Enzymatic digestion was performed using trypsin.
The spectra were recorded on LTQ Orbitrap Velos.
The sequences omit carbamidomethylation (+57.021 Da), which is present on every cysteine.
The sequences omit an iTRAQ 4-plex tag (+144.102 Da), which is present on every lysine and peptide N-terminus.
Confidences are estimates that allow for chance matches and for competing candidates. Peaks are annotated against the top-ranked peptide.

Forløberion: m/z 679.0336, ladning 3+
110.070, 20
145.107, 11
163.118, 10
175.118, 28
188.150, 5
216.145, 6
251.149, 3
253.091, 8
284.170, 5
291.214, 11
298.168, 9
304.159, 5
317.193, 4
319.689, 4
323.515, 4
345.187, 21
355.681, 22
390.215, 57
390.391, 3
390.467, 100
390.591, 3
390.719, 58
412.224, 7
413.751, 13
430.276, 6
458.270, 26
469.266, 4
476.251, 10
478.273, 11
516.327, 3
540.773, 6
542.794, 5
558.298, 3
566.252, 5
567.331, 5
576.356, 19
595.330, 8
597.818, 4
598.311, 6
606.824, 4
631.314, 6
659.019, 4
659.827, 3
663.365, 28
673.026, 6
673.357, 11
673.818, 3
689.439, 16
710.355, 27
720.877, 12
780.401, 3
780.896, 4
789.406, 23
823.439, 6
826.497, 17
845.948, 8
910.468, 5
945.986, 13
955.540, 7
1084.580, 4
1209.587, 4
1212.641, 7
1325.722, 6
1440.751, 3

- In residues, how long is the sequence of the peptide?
  14 residues in total.

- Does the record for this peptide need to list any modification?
  No, nothing to report.

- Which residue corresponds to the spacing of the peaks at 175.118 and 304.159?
  The difference is 129.041, which corresponds to glutamate (E), residue mass 129.043.

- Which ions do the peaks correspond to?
  y9^2: 663.365
y1: 175.118
b5: 710.355
b3: 458.270
y11^2: 789.406
b5^2: 355.681
b2: 345.187
immonium H: 110.070
y3: 576.356
y5: 826.497
y4: 689.439
y5^2: 413.751
y10^2: 720.877
tag ion: 145.107
precursor-NH3^3: 673.357
y6^2: 478.273
b7^2: 476.251
b4^2: 298.168
b4: 595.330
internal HD: 253.091
y12^2: 845.948
y8: 1212.641
y6: 955.540
b6^2: 412.224
y8-NH3^2: 598.311
b1: 216.145
b8^2: 540.773
precursor-H2O^3: 673.026
b6: 823.439
y9: 1325.722
a3: 430.276
y7^2: 542.794
y2: 304.159
y13^2: 910.468
a1: 188.150
a4: 567.331
y8^2: 606.824
a2: 317.193
y6-H2O^2: 469.266
b9: 1209.587
y11-NH3^2: 780.896
y7: 1084.580
y8-H2O^2: 597.818
y11-H2O^2: 780.401
internal IH: 251.149
y10: 1440.751
b10^2: 673.818

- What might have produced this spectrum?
  AEIHDLQEEHIKER (very strong, 99%)

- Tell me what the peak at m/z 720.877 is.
  The annotation at m/z 720.877 is y10^2, which stands for the last 10 residues (DLQEEHIKER), charge 2+.

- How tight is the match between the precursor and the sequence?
  Against the calculated m/z of 679.0319, the error is +2.5 ppm.